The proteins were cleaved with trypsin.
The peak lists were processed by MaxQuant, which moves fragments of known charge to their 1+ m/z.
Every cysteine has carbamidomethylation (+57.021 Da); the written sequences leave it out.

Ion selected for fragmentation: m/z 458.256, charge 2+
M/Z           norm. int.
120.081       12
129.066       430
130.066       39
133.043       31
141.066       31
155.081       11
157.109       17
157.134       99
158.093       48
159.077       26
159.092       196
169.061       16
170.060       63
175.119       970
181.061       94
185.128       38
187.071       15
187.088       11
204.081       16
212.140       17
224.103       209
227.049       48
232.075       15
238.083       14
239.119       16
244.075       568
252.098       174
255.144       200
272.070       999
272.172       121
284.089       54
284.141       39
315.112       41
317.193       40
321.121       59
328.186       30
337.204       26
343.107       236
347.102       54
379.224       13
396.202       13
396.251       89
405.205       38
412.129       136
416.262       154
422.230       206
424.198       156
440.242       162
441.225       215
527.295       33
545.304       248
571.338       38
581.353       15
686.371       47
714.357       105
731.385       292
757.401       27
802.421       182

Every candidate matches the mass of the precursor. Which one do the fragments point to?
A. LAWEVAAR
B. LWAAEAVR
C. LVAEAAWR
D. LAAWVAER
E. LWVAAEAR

Best fit: A

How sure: 99%
Fragment annotation: y(1)-H2O at 157.109, a(2) at 157.134, y(1)-NH3 at 158.093, imm(W) at 159.092, y(1) at 175.119, b(2) at 185.128, y(3) at 317.193, y(4) at 416.262, y(5)-H2O at 527.295, y(5) at 545.304, y(6)-NH3 at 714.357, y(6) at 731.385, y(7) at 802.421